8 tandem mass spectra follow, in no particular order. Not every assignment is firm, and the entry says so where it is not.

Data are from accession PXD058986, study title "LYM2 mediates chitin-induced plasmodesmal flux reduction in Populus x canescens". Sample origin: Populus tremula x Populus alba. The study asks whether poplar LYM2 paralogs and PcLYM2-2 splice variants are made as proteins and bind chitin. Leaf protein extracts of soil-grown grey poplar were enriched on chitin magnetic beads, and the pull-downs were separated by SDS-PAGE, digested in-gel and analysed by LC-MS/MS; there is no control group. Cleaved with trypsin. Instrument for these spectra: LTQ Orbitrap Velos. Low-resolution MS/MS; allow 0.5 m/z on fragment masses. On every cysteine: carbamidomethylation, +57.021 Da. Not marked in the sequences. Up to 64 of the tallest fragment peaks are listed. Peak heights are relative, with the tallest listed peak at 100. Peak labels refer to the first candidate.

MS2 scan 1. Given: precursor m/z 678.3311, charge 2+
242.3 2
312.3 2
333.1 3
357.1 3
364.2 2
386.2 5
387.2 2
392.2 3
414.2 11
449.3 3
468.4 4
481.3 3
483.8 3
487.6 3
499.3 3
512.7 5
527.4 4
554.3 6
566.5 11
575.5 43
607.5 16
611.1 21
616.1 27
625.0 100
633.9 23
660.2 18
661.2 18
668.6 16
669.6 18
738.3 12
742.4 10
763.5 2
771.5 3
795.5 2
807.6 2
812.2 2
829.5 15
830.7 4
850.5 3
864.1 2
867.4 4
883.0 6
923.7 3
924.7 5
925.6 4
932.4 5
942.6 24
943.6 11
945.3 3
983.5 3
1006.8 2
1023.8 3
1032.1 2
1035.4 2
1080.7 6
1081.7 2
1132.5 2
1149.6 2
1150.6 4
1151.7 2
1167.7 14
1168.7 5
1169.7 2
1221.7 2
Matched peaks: y4 333.1, y8 742.4, y9 829.5, y10 942.6, b5 414.2, b6 527.4, b12 1080.7, b13 1167.7, b13-H2O 1149.6, b13-NH3 1150.6, b13-H2O^2 575.5, b14-H2O^2 625.0, a6 499.3, b14^2 or y14-H2O^2 633.9, precursor-H2O^2 669.6, y10 13C 943.6, b12 13C 1081.7, b13-NH3 13C 1151.7, b13 13C 1168.7
Top candidate: AGDGILSGHNTGSVA
Match probability: 0.90
Also possible: none in contention
Formula: C55H90N18O22; Precursor error: -0.0 ppm; From protein: Phospho-2-dehydro-3-deoxyheptonate aldolase (POPTR_001G150500, B9MUW0)

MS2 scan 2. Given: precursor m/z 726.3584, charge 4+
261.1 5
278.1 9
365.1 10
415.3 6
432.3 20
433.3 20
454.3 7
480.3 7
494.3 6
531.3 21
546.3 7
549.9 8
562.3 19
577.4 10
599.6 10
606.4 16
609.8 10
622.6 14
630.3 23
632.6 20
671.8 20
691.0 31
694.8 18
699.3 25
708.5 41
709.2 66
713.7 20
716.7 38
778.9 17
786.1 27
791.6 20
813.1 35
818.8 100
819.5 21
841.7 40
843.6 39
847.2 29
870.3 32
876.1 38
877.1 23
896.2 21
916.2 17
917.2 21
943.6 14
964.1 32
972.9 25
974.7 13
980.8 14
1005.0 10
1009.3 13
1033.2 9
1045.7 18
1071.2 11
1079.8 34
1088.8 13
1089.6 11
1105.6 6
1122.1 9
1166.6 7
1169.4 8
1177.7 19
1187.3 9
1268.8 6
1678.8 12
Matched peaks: none made
Top candidate: unknown

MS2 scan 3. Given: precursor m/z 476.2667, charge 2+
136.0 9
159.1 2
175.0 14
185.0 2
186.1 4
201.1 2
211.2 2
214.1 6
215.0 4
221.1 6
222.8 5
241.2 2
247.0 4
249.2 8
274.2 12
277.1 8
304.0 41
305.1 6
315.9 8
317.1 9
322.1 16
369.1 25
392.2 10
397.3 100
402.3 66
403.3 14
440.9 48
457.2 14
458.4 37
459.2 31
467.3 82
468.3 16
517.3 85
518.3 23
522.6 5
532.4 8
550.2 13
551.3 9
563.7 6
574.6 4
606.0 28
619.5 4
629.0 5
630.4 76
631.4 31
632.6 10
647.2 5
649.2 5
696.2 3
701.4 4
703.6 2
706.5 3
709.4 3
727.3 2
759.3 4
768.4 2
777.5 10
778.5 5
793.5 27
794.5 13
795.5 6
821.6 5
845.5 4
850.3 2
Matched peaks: y1 175.0, y2 322.1, y6^2 369.1, y7 793.5, y7^2 397.3, b2 159.1, b4 317.1, b6 517.3, b7 630.4, b8 777.5, precursor-H2O^2 467.3, b6 13C 518.3, b7 13C 631.4, b8 13C 778.5, y7 13C 794.5
Top candidate: TGGTSIIFR
Match probability: 0.75
Also possible: something unlisted (confidence 0.25)

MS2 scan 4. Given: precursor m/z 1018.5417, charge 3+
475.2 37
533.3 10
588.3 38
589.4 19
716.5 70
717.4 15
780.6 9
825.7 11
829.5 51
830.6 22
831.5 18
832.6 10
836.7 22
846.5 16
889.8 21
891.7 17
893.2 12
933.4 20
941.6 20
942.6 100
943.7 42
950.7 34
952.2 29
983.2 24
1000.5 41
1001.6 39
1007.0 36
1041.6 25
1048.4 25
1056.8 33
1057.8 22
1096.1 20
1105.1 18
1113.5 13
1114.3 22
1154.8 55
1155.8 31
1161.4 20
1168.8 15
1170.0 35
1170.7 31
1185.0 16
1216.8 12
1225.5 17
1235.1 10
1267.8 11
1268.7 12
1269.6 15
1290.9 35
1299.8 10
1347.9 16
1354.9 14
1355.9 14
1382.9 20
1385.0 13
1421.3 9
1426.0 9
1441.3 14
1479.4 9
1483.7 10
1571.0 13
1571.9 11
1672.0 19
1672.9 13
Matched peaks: none made
Top candidate: none found

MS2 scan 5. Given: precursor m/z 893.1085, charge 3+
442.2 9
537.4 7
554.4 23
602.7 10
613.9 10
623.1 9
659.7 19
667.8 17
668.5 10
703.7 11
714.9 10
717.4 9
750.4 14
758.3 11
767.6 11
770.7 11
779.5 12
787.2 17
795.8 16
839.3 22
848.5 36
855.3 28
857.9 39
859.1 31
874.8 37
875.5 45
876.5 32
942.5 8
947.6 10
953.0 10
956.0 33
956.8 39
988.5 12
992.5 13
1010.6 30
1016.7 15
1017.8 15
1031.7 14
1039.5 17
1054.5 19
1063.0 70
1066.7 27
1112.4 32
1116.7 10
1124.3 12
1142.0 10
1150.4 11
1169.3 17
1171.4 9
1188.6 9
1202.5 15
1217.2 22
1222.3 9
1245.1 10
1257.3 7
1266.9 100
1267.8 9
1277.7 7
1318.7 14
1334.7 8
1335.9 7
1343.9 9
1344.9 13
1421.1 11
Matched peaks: none made
Top candidate: no confident match

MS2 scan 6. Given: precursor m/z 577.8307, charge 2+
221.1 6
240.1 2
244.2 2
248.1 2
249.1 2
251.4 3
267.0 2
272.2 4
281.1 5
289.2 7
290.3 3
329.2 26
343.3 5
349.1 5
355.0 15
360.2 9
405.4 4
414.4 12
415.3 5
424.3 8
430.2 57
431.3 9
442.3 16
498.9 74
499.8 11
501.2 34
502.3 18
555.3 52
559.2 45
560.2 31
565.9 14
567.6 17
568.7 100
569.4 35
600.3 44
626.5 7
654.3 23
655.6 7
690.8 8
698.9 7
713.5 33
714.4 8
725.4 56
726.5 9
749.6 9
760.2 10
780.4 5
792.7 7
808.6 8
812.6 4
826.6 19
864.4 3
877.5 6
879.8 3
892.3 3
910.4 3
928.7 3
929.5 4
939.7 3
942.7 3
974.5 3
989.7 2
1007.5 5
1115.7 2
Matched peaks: y3 329.2, y4 430.2, y5 501.2, y6 600.3, y7 713.5, y8 812.6, b4 343.3, b5 442.3, b6 555.3, b7 654.3, b8 725.4, b9 826.6, y9-NH3 910.4, b5-H2O 424.3, b9-H2O 808.6, a7 626.5, precursor-H2O^2 568.7, y4 13C 431.3, y7 13C 714.4, b8 13C 726.5
Top candidate: AGVDVIVATPGR
Match probability: 0.95
Also possible: none in contention
Formula: C50H87N15O16; Precursor error: +1.1 ppm

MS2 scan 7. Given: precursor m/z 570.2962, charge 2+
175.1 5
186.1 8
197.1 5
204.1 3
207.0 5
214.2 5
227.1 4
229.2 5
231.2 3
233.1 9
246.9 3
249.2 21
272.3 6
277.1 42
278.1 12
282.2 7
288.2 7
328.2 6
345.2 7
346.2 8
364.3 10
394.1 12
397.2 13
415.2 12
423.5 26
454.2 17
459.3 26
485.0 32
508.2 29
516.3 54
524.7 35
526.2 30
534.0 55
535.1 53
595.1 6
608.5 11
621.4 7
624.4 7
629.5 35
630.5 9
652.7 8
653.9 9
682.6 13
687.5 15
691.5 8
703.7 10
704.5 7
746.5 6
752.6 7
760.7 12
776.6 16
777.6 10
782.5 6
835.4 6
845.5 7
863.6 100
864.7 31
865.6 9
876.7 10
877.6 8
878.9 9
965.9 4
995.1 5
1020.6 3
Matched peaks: none made
Top candidate: unassigned

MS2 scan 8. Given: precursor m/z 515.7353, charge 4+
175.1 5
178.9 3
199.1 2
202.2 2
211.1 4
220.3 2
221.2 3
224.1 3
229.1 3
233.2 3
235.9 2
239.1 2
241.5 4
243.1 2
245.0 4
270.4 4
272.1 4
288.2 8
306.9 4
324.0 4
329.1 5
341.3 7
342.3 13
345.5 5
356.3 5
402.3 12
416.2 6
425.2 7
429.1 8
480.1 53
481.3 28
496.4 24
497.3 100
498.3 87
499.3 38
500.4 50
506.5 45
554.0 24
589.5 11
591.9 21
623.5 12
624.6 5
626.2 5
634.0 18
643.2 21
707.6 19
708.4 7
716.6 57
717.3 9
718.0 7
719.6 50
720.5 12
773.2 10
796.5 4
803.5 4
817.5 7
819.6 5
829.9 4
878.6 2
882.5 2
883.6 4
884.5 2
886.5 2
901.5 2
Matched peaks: none made
Top candidate: unassigned